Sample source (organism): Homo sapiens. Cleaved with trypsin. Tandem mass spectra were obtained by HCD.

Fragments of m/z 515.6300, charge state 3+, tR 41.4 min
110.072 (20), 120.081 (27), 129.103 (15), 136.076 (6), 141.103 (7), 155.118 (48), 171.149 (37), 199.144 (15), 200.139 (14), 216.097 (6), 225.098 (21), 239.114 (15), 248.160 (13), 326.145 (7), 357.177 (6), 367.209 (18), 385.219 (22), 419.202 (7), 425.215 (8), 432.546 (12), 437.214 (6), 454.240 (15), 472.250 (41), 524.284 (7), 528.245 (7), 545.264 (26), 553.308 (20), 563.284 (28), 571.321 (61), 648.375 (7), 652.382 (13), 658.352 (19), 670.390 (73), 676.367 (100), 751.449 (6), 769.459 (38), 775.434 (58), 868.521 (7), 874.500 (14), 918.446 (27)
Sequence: [Acetyl]-LFSSSLVVVVSHTK
Confidence in the match: 99%
PTMs: acetylation on the N-terminus | Theoretical neutral mass: 1543.8610 Da | Precursor error: +4.6 ppm | Protein: WD repeat domain phosphoinositide-interacting protein 1 (WIPI1, Q5MNZ9) | Position in protein: 66-79 | Species: Homo sapiens | Stretches of unproven order: L1-L6, T13-K14
Fragment assignments: 110.072: Imm-H | 120.081: Imm-F | 129.103: y(1)-H2O | 171.149: internal-VV-CO | 199.144: internal-VV | 225.098: internal-SH | 239.114: internal-HT | 248.160: y(2) | 326.145: internal-SHT | 367.209: y(3)-H2O | 385.219: y(3) | 425.215: internal-VSHT | 454.240: y(4)-H2O | 472.250: y(4) | 553.308: y(5)-H2O | 571.321: y(5) | 652.382: y(6)-H2O | 670.390: y(6) | 751.449: y(7)-H2O | 769.459: y(7) | 868.521: y(8)